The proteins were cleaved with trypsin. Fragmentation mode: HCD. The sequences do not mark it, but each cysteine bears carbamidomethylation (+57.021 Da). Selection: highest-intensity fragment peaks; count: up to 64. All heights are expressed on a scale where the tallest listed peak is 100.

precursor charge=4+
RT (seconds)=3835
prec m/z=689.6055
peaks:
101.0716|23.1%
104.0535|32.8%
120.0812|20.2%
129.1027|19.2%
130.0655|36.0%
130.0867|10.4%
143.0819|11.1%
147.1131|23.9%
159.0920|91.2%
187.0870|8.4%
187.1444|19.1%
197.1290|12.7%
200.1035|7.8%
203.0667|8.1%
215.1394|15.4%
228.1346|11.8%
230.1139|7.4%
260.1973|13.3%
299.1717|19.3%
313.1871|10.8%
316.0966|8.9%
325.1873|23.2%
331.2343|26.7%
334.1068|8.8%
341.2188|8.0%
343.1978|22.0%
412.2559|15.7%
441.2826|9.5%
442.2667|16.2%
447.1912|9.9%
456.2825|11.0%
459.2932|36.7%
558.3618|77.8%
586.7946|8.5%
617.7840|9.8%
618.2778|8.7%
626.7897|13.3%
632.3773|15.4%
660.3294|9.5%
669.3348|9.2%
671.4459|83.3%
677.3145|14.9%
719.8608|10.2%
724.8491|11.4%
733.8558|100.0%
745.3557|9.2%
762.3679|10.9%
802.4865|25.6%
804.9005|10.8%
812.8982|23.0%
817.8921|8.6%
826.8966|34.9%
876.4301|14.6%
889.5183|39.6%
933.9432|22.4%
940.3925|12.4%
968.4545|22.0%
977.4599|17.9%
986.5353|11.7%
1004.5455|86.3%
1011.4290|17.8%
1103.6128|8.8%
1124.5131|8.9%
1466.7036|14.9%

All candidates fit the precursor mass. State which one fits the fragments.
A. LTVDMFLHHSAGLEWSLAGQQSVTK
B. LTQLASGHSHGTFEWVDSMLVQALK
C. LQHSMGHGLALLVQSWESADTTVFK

Result: B, LTQLASGHSHGTFEWVDSMLVQALK. Counting the matched b and y ions gives 2 for A, 20 for B and 2 for C.

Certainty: 99%
Peaks accounted for: [(101.0716, "immonium Q"), (104.0535, "immonium M"), (120.0812, "immonium F"), (129.1027, "y1-H2O+"), (130.0867, "y1-NH3+"), (147.1131, "y1+"), (159.0920, "immonium W"), (187.1444, "a2+"), (197.1290, "b2-H2O+"), (200.1035, "internal QA"), (203.0667, "internal DS"), (215.1394, "b2+"), (228.1346, "internal VQ"), (230.1139, "internal TQ"), (260.1973, "y2+"), (299.1717, "internal VQA"), (313.1871, "internal QLA"), (316.0966, "internal DSM-H2O"), (325.1873, "b3-H2O+"), (331.2343, "y3+"), (334.1068, "internal DSM"), (341.2188, "internal LVQ"), (343.1978, "b3+"), (412.2559, "internal LVQA"), (441.2826, "y4-H2O+"), (442.2667, "y4-NH3+"), (447.1912, "internal DSML"), (456.2825, "b4+"), (459.2932, "y4+"), (558.3618, "y5+"), (586.7946, "b12-H2O++"), (660.3294, "b13-H2O++"), (669.3348, "b13++"), (671.4459, "y6+"), (724.8491, "b14-H2O++"), (733.8558, "b14++"), (802.4865, "y7+"), (817.8921, "b15-H2O++"), (826.8966, "b15++"), (876.4301, "b16++"), (889.5183, "y8+"), (933.9432, "b17++"), (968.4545, "b18-H2O++"), (977.4599, "b18++"), (986.5353, "y9-H2O+"), (1004.5455, "y9+"), (1103.6128, "y10+"), (1466.7036, "b14+")]